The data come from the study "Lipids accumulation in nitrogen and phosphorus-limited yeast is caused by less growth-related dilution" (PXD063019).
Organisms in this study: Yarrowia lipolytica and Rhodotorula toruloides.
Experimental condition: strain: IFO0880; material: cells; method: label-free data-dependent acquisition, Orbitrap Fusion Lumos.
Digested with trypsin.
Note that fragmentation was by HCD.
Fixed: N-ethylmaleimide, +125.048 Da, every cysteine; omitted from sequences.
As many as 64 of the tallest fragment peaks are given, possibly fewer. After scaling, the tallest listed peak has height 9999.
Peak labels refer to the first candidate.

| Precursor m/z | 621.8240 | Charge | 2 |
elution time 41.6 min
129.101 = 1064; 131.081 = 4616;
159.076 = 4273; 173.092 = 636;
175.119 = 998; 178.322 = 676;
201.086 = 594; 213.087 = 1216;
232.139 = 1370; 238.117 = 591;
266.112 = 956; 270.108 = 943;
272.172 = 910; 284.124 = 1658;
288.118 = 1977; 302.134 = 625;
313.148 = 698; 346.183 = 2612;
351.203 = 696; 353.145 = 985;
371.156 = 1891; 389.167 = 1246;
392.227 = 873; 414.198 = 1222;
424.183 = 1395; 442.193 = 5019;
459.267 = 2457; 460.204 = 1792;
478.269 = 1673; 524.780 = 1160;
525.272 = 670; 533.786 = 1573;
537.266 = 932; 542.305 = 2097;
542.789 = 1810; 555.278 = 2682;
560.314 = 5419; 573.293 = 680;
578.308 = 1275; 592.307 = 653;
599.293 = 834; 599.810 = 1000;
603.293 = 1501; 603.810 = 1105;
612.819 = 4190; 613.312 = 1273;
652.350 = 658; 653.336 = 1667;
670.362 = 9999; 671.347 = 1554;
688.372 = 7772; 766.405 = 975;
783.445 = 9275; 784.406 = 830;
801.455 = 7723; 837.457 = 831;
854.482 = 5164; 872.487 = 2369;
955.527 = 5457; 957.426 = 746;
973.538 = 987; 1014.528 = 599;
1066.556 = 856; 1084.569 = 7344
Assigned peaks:
y1: 175.119
y2: 232.139
y3: 346.183
y4: 459.267
y5: 542.305
y6: 670.362
y7: 783.445
y7^2+: 392.227
y8: 854.482
y9: 955.527
y9^2+: 478.269
y10: 1084.569
y10^2+: 542.789
y11^2+: 578.308
b2: 159.076
b3: 288.118
b4: 389.167
b5: 460.204
y5-17: 525.272
y6-18: 652.350
y6-17: 653.336
y8-17: 837.457
y10-18: 1066.556
y10-18^2+: 533.786
b3-18: 270.108
b4-18: 371.156
b5-18: 442.193
b6-18: 555.278
a2: 131.081
prec-18^2+: 612.819
prec-17^2+: 613.312
int(TA): 173.092
int(AE): 201.086
int(AET-18): 284.124
int(AET): 302.134
Sequence: SAETALQT[Dehydrated]LNGR, 80%